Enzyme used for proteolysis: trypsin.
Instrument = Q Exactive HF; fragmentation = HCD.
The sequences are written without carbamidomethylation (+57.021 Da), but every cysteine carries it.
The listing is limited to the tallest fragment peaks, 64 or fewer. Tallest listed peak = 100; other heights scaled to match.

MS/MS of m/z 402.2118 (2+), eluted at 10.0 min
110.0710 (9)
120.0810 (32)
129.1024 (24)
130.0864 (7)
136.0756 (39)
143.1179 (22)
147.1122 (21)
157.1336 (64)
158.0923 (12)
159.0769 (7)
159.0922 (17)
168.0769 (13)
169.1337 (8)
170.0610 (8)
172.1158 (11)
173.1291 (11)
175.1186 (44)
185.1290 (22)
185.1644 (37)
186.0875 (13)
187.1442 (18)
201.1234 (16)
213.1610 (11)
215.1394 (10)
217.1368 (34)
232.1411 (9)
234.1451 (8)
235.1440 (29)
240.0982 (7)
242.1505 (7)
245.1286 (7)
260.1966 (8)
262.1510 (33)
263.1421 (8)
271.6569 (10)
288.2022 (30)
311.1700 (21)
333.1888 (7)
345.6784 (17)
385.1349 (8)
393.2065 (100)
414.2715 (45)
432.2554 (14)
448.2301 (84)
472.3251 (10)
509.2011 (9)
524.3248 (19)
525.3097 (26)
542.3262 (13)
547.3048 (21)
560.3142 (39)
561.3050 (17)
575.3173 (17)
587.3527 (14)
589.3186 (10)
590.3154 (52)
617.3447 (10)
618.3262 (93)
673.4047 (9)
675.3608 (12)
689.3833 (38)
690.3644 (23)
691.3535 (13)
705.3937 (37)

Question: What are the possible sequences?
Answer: QGAVWSR
P(correct): 99%

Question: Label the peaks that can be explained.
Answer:
precursor-H2O++: 393.2065
y(3)+: 448.2301
y(1)+: 175.1186
y(2)+: 262.1510
y(4)+: 547.3048
immonium W: 159.0922
b(2)-H2O+: 168.0769
b(2)+: 186.0875
y(6)+: 675.3608
a(2)+: 158.0923
y(2)-NH3+: 245.1286
b(3)-NH3+: 240.0982

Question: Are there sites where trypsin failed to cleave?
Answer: None.

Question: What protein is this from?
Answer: L-type lectin-like domain-containing protein (lman2lb, A0A8D3CQZ7), residues 101 to 107 (not unique: other genes encoding it, 5).